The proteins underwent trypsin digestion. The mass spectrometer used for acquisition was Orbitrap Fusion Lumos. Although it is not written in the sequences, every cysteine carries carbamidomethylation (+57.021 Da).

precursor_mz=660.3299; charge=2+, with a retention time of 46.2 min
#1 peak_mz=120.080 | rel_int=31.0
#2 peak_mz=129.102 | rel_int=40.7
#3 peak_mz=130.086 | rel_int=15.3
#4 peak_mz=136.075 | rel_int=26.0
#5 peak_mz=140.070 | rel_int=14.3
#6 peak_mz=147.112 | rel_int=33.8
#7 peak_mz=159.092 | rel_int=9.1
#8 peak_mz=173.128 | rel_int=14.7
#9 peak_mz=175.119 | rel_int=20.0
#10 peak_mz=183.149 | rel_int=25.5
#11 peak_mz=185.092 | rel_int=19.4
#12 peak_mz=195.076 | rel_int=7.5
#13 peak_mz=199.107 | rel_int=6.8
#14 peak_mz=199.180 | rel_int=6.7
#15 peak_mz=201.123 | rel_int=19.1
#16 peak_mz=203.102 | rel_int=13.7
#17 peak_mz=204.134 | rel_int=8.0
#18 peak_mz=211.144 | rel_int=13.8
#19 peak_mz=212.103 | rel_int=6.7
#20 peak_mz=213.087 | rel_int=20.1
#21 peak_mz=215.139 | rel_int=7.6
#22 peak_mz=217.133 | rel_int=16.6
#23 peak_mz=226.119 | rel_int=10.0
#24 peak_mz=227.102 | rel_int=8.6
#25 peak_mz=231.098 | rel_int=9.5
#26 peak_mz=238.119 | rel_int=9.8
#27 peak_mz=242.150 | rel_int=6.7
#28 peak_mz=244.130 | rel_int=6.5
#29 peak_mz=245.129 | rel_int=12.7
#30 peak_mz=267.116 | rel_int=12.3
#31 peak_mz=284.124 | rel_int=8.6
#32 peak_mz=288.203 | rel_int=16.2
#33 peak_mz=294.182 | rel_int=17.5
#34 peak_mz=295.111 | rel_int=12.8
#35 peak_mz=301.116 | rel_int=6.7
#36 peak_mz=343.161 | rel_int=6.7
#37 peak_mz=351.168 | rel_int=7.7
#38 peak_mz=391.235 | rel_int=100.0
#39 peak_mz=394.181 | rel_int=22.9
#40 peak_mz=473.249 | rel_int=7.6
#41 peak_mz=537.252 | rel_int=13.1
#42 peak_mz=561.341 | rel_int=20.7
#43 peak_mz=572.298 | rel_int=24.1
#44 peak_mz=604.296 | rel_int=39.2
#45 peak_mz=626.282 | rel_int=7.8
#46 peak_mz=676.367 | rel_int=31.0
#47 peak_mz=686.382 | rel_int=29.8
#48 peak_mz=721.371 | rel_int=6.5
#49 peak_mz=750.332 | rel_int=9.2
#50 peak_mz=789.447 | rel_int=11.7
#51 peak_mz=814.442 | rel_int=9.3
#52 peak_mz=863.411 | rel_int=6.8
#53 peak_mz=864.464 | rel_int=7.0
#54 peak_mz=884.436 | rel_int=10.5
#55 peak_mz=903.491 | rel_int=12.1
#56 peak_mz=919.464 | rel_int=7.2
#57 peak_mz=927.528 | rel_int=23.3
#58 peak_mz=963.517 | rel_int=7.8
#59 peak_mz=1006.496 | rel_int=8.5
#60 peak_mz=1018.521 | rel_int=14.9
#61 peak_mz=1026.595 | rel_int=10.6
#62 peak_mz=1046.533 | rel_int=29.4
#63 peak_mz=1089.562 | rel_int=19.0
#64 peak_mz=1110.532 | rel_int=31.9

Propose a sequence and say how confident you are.
ETADNLDGLPFK
ID confidence: 99%
Alternative assignments: nothing close

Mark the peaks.
mz,ion
120.08,imm(F)
129.10,y1-18
130.09,y1-17
147.11,y1
203.10,a2
213.09,b2-18
231.10,b2
284.12,b3-18
294.18,y2
301.12,int. ADN
343.16,int. DNL
391.24,y3
561.34,y5
626.28,b6-18
676.37,y6
789.45,y7
903.49,y8
1018.52,y9
1089.56,y10